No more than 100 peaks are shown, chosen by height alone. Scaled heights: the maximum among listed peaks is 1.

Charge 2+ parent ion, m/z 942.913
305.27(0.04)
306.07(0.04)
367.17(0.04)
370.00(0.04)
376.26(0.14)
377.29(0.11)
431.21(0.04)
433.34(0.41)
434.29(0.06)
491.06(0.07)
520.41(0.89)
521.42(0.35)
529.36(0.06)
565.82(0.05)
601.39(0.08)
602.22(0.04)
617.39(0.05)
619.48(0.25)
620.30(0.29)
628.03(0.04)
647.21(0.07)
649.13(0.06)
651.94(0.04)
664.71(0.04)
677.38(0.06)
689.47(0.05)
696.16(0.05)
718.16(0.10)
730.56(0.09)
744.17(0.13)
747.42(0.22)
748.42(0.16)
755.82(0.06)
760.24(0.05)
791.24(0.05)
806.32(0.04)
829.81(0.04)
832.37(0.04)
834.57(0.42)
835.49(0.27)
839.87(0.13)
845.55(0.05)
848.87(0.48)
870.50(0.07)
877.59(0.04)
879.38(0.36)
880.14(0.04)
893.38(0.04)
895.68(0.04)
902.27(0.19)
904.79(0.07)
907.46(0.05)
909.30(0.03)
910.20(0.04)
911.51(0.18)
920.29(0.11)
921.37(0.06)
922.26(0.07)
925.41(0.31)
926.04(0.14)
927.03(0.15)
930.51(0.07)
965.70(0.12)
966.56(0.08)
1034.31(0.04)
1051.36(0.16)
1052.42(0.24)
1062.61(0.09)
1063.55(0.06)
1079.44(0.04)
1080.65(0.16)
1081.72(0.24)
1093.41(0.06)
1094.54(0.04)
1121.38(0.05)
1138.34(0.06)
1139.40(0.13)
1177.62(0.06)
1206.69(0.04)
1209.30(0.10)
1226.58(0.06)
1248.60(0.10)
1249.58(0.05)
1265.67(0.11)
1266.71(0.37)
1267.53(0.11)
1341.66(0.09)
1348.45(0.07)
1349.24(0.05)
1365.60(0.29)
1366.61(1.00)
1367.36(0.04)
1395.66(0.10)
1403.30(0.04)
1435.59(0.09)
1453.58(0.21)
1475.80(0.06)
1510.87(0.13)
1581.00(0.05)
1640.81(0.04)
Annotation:
y2 +GK[TMT6plex]: 433.34
y3 +S: 520.41
y4 +V: 619.48
y5 +Q: 747.42
y6 +S: 834.57
y7 +M: 965.70
y8 +D: 1080.65
y10 +GQ: 1265.67
y14^2: 848.87
b2 +[Acetyl]-M[Oxidation]D: 305.27
b5 +ADE: 620.30
b6 +G: 677.38
b8 +QD: 920.29
b9 +M: 1051.36
b10 +S: 1138.34
b12 +QV: 1365.60
y4-18: 601.39
y5-17: 730.56
y8-18: 1062.61
b8-18: 902.27
b9-17: 1034.31
b10-17: 1121.38
b12-17: 1348.45
b13-17: 1435.59
b3 or y1: 376.26
y10-17 or b11-18: 1248.60
y2 M+1: 434.29
y3 M+1: 521.42
y6 M+1: 835.49
b8 M+1: 921.37
y7 M+1: 966.56
Candidate peptides: {"[Acetyl]-M[Oxidation]DADEGQDMSQVSGK[TMT6plex]": 0.99}
Modified residues: acetylation on the N-terminus, oxidation on M1 and a TMT 6/10/11-plex tag on K15
Chemical formula: C71[13C]4H122N19[15N]O32S2
Backbone bonds with an ion: 11 of 14
From protein: DNA-binding protein Ikaros (IKZF1, Q13422)
Precursor neutral mass: 1883.811 Da
Residues whose order the peaks leave open: A3-E5, G14-K15

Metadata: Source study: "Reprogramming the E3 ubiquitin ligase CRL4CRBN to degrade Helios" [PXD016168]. This one is from Homo sapiens. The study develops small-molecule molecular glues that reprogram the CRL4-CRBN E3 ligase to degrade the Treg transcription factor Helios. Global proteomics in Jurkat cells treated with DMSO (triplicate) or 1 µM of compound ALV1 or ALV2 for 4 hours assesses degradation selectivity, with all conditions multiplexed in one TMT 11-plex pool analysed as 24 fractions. Experimental condition: run type: fraction series; strain: Jurkat; material: cells; health: T-cell acute lymphoblastic leukemia cell line; time: 4 hours; tmt channels: vehicle (DMSO) x3, ALV1 1 µM, ALV2 1 µM; fraction: 17. For digestion, trypsin was used. The spectra come from Orbitrap Fusion Lumos, and fragmentation was by CID. Fragment masses are of low resolution, good to about 0.5 m/z.